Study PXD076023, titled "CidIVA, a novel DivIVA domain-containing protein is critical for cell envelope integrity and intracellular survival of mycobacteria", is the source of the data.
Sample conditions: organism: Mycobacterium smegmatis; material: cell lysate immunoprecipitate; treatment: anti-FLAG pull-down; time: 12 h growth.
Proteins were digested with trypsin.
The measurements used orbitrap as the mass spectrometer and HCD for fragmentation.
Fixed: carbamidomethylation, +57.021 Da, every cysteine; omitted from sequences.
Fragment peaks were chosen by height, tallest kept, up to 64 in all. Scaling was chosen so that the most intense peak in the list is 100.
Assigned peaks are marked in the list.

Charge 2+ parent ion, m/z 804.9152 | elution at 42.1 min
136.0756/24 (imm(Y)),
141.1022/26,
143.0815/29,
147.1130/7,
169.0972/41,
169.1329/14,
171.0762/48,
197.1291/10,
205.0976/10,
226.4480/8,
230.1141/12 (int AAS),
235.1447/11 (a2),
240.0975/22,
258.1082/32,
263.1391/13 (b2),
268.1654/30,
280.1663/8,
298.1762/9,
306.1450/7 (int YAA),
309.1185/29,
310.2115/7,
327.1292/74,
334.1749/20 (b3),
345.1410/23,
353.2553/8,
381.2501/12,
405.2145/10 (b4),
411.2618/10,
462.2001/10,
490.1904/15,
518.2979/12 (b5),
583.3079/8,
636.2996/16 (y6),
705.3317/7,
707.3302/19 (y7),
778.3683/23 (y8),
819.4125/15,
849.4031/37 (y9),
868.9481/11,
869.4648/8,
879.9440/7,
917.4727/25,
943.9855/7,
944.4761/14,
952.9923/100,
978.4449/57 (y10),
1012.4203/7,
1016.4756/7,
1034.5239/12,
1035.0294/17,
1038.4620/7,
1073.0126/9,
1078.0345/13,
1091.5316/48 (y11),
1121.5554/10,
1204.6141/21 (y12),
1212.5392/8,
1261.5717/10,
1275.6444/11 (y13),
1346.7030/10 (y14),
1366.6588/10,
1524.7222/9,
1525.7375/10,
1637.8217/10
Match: VYAALLEAAASESASR [0.99]
Elemental formula: C69H113N19O25; Error: +0.2 ppm; Neutral mass: 1607.816 Da